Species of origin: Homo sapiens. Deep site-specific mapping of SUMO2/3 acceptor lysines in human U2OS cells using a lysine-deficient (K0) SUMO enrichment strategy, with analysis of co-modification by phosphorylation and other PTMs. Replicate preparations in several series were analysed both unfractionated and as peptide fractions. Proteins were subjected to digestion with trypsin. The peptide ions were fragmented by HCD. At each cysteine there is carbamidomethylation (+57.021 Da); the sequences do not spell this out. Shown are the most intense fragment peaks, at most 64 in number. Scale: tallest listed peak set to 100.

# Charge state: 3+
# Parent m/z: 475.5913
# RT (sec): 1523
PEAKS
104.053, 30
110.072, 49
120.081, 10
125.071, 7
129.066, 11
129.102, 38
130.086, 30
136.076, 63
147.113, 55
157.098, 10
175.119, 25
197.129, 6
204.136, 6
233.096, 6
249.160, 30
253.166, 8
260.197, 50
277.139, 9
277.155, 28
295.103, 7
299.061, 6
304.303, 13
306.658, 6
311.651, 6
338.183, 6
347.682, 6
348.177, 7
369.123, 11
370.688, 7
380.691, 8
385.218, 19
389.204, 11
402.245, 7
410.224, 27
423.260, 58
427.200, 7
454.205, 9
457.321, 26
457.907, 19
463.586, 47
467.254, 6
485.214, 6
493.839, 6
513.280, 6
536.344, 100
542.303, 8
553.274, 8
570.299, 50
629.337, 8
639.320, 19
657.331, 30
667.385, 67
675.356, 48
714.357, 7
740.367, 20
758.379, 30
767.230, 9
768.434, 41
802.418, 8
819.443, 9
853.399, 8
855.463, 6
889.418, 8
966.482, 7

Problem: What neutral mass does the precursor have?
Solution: Mass (neutral) 1423.752 Da, computed as (m/z − 1.00728) × 3.

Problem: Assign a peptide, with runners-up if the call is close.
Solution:
1. LRDQGSTMIYLK - 0.99

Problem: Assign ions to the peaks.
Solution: 104.053 = immonium M | 129.102 = y1-H2O | 130.086 = y1-NH3 | 136.076 = immonium Y | 147.113 = y1 | 233.096 = internal TM | 249.160 = internal IY-CO | 253.166 = b2-NH3 | 260.197 = y2 | 277.139 = b5-NH3^2 | 277.155 = internal IY | 370.688 = b7-H2O^2 | 385.218 = b3 | 423.260 = y3 | 513.280 = b4 | 536.344 = y4 | 542.303 = a5 | 553.274 = b5-NH3 | 570.299 = b5 | 629.337 = a6 | 639.320 = b6-H2O | 657.331 = b6 | 667.385 = y5 | 740.367 = b7-H2O | 758.379 = b7 | 768.434 = y6 | 855.463 = y7 | 889.418 = b8

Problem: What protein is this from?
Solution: 3'-5' RNA nuclease TATDN2 (TATDN2, Q93075), residues 178 to 189.